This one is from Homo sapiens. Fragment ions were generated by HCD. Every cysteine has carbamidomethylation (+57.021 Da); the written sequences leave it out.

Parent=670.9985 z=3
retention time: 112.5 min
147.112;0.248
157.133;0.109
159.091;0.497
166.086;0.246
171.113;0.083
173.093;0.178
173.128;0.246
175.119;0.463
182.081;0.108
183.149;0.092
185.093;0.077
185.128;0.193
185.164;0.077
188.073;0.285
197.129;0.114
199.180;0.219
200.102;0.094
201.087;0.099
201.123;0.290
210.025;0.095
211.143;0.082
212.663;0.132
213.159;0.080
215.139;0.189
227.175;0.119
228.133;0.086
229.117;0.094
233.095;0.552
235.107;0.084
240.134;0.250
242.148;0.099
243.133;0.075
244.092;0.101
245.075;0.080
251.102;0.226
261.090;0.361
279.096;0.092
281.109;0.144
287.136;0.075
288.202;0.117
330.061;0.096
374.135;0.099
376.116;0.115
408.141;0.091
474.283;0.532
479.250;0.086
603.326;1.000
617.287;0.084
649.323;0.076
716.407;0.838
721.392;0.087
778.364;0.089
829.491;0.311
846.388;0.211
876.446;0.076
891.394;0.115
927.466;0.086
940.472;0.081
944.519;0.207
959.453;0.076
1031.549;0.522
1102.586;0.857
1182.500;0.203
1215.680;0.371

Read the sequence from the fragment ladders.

The neutral mass is 2009.974 Da for the 3+ precursor at m/z 670.9985.

With water plus a proton (19.018) as the starting point, the y ladder from the C-terminus reads:
y1 175.119: +156.101 = R
y2 288.202: +113.083 = L/I
y3 474.283: +186.081 = W
y4 603.326: +129.043 = E
y5 716.407: +113.081 = L/I
y6 829.491: +113.084 = L/I
y7 944.519: +115.028 = D
y8 1031.549: +87.030 = S
y9 1102.586: +71.037 = A
y10 1215.680: +113.094 = L/I
Final y -> MH+: 795.30 = residues left unassigned

b ladder as read from the N-terminus, with a proton (1.007) as the base:
b2 261.090: +260.083 = a gap consistent with E + M
b3 376.116: +115.026 = D
b 1182.500: +806.384 = residues left unassigned

Joining the ladders at b 376.116 and y 1215.680: 420.19 = residues left unassigned

Combined: {260.083}D{420.19}LASDLLEWLR. These steps give only the mass of each gap. L stands for leucine or isoleucine, which have the same mass.

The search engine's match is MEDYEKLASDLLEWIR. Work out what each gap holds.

ME weighs 260.083, for the gap of 260.083.
YEK weighs 420.201, for the gap of 420.19.
Calculated mass 2009.977 Da; observed 2009.974 Da.

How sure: 0.99
What each peak is: 603.33 = y4, 1102.59 = y9, 716.41 = y5, 233.10 = a2, 474.28 = y3, 1031.55 = y8, 159.09 = imm. W, 175.12 = y1, 1215.68 = y10, 261.09 = b2, 829.49 = y6, 201.12 = int(DL-CO), 251.10 = int(DY-CO), 199.18 = int(LL-CO), 944.52 = y7, 1182.50 = b10, 185.13 = int(LA), 215.14 = int(LE-CO), 227.18 = int(LL), 288.20 = y2, 376.12 = b3, 891.39 = b7-H2O, 157.13 = int(LA-CO), 229.12 = int(DL), 279.10 = int(DY), 408.14 = int(EDY), 940.47 = y15++, 245.08 = int(ED), 243.13 = int(LE)